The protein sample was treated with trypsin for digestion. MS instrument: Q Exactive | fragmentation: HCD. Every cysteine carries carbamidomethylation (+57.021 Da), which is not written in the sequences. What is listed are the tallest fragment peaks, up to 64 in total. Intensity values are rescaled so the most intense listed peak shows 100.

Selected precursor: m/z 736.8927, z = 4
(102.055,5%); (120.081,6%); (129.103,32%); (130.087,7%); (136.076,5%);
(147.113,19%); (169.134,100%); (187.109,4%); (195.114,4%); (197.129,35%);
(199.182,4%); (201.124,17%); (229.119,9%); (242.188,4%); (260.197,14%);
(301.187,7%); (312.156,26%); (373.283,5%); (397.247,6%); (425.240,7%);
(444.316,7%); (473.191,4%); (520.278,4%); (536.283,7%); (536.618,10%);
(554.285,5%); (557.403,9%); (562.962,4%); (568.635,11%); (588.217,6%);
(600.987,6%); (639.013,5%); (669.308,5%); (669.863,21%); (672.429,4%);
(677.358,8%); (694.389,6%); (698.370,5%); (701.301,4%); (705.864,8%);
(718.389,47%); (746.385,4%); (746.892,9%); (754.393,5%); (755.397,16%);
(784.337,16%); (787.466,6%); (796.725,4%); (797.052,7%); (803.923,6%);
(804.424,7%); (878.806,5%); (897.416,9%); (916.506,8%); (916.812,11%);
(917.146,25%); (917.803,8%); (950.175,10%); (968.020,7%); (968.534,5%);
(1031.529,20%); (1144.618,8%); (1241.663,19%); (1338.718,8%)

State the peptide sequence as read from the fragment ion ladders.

Precursor m/z = 736.8927, charge = 4+, neutral mass = 2943.542 Da.

y-ion ladder, read starting at the C-terminus, from H2O plus a proton (19.018):
y1 147.113: +128.095 = K
y2 260.197: +113.084 = L/I
y3 373.283: +113.086 = L/I
y4 444.316: +71.033 = A
y5 557.403: +113.087 = L/I
y6 672.429: +115.026 = D
y7 787.466: +115.037 = D
y8 916.506: +129.040 = E
y9 1031.529: +115.023 = D
y10 1144.618: +113.089 = L/I
y11 1241.663: +97.045 = P
y12 1338.718: +97.055 = P
Gap between the last y ion and the whole peptide (MH+): 1605.83 = an unread stretch

b-ion series, N-terminus onward, starting at 1.007 (a proton):
b2 197.129: +196.122 = a gap (could be P + V, in either order)
b3 312.156: +115.027 = D
b4 425.240: +113.084 = L/I
b5 554.285: +129.045 = E
b6 669.308: +115.023 = D
b7 784.337: +115.029 = D
b8 897.416: +113.079 = L/I

Between the cleavages of b 897.416 and y 1338.718, by the precursor mass: 709.42 = an unread stretch

Partial sequence: (196.122 Da)DLEDDL(709.42 Da)PPLDEDDLALLK. L is written for L/I.

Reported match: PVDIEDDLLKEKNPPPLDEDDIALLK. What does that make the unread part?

Gap 196.122 -> PV (196.121)
Gap 709.42 -> LKEKNP (709.412)
Peptide mass: 2943.533 Da (calculated).

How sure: 0.99
Assignments: 102.06 immonium E | 129.10 y1-H2O | 130.09 y1-NH3 | 147.11 y1 | 169.13 a2 | 195.11 int. PP | 197.13 b2 | 201.12 int. DI-CO | 229.12 int. DI | 242.19 y2-H2O | 260.20 y2 | 312.16 b3 | 373.28 y3 | 397.25 a4 | 425.24 b4 | 444.32 y4 | 473.19 int. DIED | 520.28 int. PPPLD | 536.28 b14(3+) | 536.62 b14(3+) M+1 | 554.29 b5 | 557.40 y5 | 568.64 b15(3+) | 600.99 b16(3+) | 669.31 b6 | 669.86 y12(2+) | 672.43 y6 | 698.37 b12(2+) | 718.39 y13(2+) | 746.39 b13-H2O(2+) | 755.40 b13(2+) | 784.34 b7 | 787.47 y7 | 796.73 b21(3+) | 797.05 b21(3+) M+1 | 803.92 b14(2+) | 804.42 b14(2+) M+1 | 897.42 b8 | 916.51 y8 | 916.81 y24(3+) | 917.15 y24(3+) M+1 | 968.02 y17(2+) | 1031.53 y9 | 1144.62 y10 | 1241.66 y11 | 1338.72 y12